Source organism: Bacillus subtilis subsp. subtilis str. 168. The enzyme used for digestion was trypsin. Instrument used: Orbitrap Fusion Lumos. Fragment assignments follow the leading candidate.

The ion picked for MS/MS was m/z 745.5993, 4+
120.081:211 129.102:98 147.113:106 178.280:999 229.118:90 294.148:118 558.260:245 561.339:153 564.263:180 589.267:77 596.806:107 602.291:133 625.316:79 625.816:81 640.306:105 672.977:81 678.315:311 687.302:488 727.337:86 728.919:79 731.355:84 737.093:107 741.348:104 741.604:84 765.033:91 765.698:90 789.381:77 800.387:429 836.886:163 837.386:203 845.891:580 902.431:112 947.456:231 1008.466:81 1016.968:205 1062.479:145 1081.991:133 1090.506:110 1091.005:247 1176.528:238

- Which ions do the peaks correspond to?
  m/z 147.113: y1 +K
m/z 294.148: y2 +M[Oxidation]
m/z 558.260: y4 +TY
m/z 687.302: y5 +E
m/z 800.387: y6 +I
m/z 947.456: y7 +F
m/z 1062.479: y8 +D
m/z 1176.528: y9 +N
m/z 596.806: b10 2+
m/z 625.316: b11 2+ +G
m/z 731.355: b13 2+ +PD
m/z 845.891: b15 2+ +ND
m/z 564.263: b15 3+
m/z 902.431: b16 2+ +L
m/z 1016.968: b18 2+ +ND
m/z 678.315: b18 3+
m/z 1090.506: b19 2+ +F
m/z 727.337: b19 3+
m/z 765.033: b20 3+ +I
m/z 129.102: y1-H2O
m/z 836.886: b15-H2O 2+
m/z 1081.991: b19-NH3 2+
m/z 741.348: precursor-NH3 4+
m/z 229.118: DL internal
m/z 120.081: imm F
m/z 625.816: b11 2+ M+1
m/z 741.604: precursor-NH3 4+ M+1
m/z 837.386: b15-H2O 2+ M+1
m/z 1091.005: b19 2+ M+1

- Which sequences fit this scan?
  EM[Oxidation]KPLPHEITGPDNDLNDFIETYM[Oxidation]K - 99%